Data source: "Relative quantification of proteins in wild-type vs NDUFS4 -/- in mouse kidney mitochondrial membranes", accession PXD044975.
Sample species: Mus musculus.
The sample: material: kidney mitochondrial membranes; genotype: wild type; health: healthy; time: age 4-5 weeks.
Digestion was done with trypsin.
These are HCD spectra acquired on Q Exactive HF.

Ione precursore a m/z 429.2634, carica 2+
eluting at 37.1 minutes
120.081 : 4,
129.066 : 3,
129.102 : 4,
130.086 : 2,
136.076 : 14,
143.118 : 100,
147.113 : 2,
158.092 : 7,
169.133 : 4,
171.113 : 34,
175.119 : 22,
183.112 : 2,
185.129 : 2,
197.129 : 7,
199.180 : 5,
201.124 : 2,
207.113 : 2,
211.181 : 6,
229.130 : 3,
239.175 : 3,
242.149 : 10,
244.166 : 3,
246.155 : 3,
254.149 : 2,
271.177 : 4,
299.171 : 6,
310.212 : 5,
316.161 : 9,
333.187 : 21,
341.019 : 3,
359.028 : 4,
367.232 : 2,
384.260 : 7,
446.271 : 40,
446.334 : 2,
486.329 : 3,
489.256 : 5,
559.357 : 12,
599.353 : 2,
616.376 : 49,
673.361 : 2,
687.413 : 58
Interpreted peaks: 175.12: y1, 246.16: y2, 333.19: y3, 446.27: y4, 559.36: y5, 616.38: y6, 687.41: y7, 171.11: b2, 242.15: b3, 299.17: b4, 158.09: y1-NH3, 229.13: y2-NH3, 316.16: y3-NH3, 271.18: y5-H2O++, 599.35: y6-NH3, 143.12: a2, 129.07: int. AG, 183.11: int. LS-H2O, 185.13: int. LA, 201.12: int. LS
Proposed sequence: GLAGLLSAR [very strong, 99%]
Mods: none; Formula: C37H68N12O11; Backbone bonds with an ion: 7 of 8